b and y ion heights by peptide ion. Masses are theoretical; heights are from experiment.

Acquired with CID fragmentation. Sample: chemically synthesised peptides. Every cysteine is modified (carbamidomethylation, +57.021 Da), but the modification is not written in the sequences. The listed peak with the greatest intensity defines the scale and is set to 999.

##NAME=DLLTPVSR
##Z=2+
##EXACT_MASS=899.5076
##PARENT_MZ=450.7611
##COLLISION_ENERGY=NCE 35
Mass | abundance | annotation
---: | ---: | ---:
672.40 | 843 | y6
559.32 | 999 | y5
458.27 | 726 | y4
443.25 | 558 | b4
342.20 | 519 | b3
336.71 | 52 | y6^2+
280.16 | 13 | y5^2+
262.15 | 13 | y2
229.64 | 26 | y4^2+
229.12 | 493 | b2
END

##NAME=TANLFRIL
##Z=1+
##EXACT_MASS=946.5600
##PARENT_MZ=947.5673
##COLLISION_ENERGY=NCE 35
Mass | abundance | annotation
---: | ---: | ---:
846.52 | 100 | y7
816.47 | 440 | b7
775.48 | 70 | y6
703.39 | 999 | b6
661.44 | 80 | y5
548.36 | 50 | y4
547.29 | 60 | b5
401.29 | 70 | y3
400.22 | 90 | b4
287.14 | 40 | b3
END

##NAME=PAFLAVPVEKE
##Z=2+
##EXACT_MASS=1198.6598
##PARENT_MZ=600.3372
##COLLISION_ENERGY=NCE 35
Mass | abundance | annotation
---: | ---: | ---:
1102.61 | 60 | y10
1052.61 | 60 | b10
1031.58 | 450 | y9
924.52 | 220 | b9
884.51 | 350 | y8
795.48 | 100 | b8
771.42 | 779 | y7
700.39 | 609 | y6
696.41 | 70 | b7
551.81 | 70 | y10^2+
526.81 | 60 | b10^2+
516.29 | 60 | y9^2+
504.27 | 50 | y4
500.29 | 999 | b5
442.76 | 30 | y8^2+
429.25 | 310 | b4
405.20 | 140 | y3
386.22 | 30 | y7^2+
316.17 | 370 | b3
276.16 | 150 | y2
169.10 | 20 | b2
END

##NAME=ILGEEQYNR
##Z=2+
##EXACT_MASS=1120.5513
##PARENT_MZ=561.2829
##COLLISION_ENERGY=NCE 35
Mass | abundance | annotation
---: | ---: | ---:
1008.47 | 50 | y8
947.45 | 10 | b8
895.39 | 999 | y7
838.37 | 50 | y6
833.40 | 20 | b7
709.33 | 190 | y5
670.34 | 40 | b6
580.28 | 100 | y4
542.28 | 40 | b5
504.74 | 210 | y8^2+
452.23 | 100 | y3
448.20 | 50 | y7^2+
413.24 | 40 | b4
289.16 | 40 | y2
284.20 | 20 | b3
227.18 | 140 | b2
175.12 | 140 | y1
END

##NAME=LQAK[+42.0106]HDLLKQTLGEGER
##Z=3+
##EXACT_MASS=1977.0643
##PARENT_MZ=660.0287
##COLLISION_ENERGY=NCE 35
Mass | abundance | annotation
---: | ---: | ---:
1130.62 | 20 | y10
1089.64 | 50 | b9
1017.53 | 40 | y9
961.55 | 290 | b8
933.00 | 60 | y16^2+
902.48 | 60 | b16^2+
889.44 | 270 | y8
868.97 | 999 | y15^2+
848.46 | 90 | b7
837.96 | 30 | b15^2+
833.45 | 90 | y14^2+
809.45 | 40 | b14^2+
761.38 | 220 | y7
748.40 | 170 | y13^2+
744.93 | 30 | b13^2+
735.38 | 90 | b6
716.42 | 150 | b12^2+
679.87 | 70 | y12^2+
622.35 | 240 | y11^2+
620.35 | 70 | b5
609.35 | 190 | b10^2+
565.81 | 60 | y10^2+
547.25 | 300 | y5
545.32 | 80 | b9^2+
509.27 | 120 | y9^2+
490.23 | 70 | y4
483.29 | 50 | b4
481.28 | 20 | b8^2+
445.22 | 30 | y8^2+
424.73 | 10 | b7^2+
381.19 | 10 | y7^2+
361.18 | 90 | y3
330.67 | 30 | y6^2+
313.19 | 20 | b3
304.16 | 20 | y2
245.62 | 20 | y4^2+
242.15 | 70 | b2
END

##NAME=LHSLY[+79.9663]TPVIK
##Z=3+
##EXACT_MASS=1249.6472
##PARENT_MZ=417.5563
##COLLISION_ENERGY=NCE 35
Mass | abundance | annotation
---: | ---: | ---:
991.46 | 30 | b8
800.40 | 20 | y6
795.34 | 110 | b6
694.30 | 280 | b5
569.29 | 160 | y9^2+
557.37 | 170 | y5
552.78 | 60 | b9^2+
500.76 | 20 | y8^2+
496.24 | 80 | b8^2+
457.24 | 200 | y7^2+
456.32 | 999 | y4
451.27 | 150 | b4
446.70 | 30 | b7^2+
400.70 | 160 | y6^2+
398.18 | 380 | b6^2+
359.27 | 100 | y3
347.65 | 270 | b5^2+
338.18 | 60 | b3
279.19 | 130 | y5^2+
260.20 | 130 | y2
251.15 | 40 | b2
228.66 | 430 | y4^2+
226.14 | 20 | b4^2+
169.59 | 20 | b3^2+
147.11 | 110 | y1
130.60 | 60 | y2^2+
END

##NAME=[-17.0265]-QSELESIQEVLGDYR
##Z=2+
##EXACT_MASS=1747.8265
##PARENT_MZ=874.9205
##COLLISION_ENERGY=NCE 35
Mass | abundance | annotation
---: | ---: | ---:
1574.72 | 90 | b14
1411.66 | 70 | b13
1308.64 | 70 | y11
1296.63 | 140 | b12
1239.61 | 949 | b11
1179.60 | 400 | y10
1126.53 | 769 | b10
1092.57 | 80 | y9
1027.46 | 300 | b9
979.48 | 569 | y8
898.42 | 40 | b8
851.43 | 380 | y7
819.40 | 20 | y14^2+
775.89 | 30 | y13^2+
770.36 | 140 | b7
722.38 | 230 | y6
711.37 | 110 | y12^2+
657.27 | 100 | b6
654.83 | 20 | y11^2+
623.31 | 659 | y5
570.24 | 220 | b5
510.23 | 999 | y4
453.21 | 120 | y3
441.20 | 130 | b4
338.18 | 619 | y2
328.11 | 30 | b3
END

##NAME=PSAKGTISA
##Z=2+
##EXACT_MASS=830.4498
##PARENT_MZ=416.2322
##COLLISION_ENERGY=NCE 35
Mass | abundance | annotation
---: | ---: | ---:
742.41 | 120 | b8
734.40 | 380 | y8
655.38 | 809 | b7
647.37 | 350 | y7
576.34 | 80 | y6
542.29 | 120 | b6
448.24 | 40 | y5
441.25 | 60 | b5
384.22 | 999 | b4
371.71 | 809 | b8^2+
367.71 | 70 | y8^2+
328.19 | 280 | b7^2+
324.19 | 210 | y7^2+
290.17 | 40 | y3
271.65 | 70 | b6^2+
256.13 | 40 | b3
185.09 | 120 | b2
177.09 | 490 | y2
END

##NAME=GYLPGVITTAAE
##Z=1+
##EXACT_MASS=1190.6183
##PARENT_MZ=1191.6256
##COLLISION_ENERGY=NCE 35
Mass | abundance | annotation
---: | ---: | ---:
1044.57 | 819 | b11
973.54 | 999 | b10
971.54 | 270 | y10
902.50 | 280 | b9
858.46 | 999 | y9
801.45 | 150 | b8
700.40 | 250 | b7
605.31 | 40 | y6
587.32 | 80 | b6
END